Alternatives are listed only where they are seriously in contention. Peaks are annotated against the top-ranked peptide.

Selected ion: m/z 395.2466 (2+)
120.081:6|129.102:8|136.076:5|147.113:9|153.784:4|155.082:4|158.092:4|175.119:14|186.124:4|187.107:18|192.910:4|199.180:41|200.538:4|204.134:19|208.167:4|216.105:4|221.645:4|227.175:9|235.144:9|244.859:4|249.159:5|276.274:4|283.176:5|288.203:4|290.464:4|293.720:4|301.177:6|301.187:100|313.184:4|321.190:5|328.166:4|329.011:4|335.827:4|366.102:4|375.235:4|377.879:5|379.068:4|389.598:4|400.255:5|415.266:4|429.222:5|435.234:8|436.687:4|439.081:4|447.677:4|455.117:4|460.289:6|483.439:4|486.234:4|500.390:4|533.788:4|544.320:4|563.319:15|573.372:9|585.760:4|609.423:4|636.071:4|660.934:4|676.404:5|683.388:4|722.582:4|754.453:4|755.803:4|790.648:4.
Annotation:
* 129.102 = y1-H2O
* 136.076 = immonium Y
* 147.113 = y1
* 155.082 = internal PG
* 186.124 = y2-H2O
* 187.107 = y2-NH3
* 199.180 = a2
* 204.134 = y2
* 227.175 = b2
* 283.176 = y3-H2O
* 301.187 = y3
* 400.255 = y4
* 563.319 = y5
* 676.404 = y6
Proposed sequence: IIYVPGK
How sure: 99%
Chemical formula: C39H64N8O9 | Calculated monoisotopic mass: 788.4796 Da | Precursor error: -1.2 ppm | Matched intensity: 52% | Cleavages seen: 6 of 6 | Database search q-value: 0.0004 | Measured neutral mass: 788.479 Da

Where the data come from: organism=Chlamydomonas reinhardtii. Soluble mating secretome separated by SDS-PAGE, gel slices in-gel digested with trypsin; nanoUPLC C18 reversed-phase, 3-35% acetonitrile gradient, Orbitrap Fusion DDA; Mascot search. The sample: material: soluble secretome of mating gametes; extract: SDS-PAGE gel slice, tryptic digest. Proteins were digested with trypsin. Instrument = Orbitrap Fusion.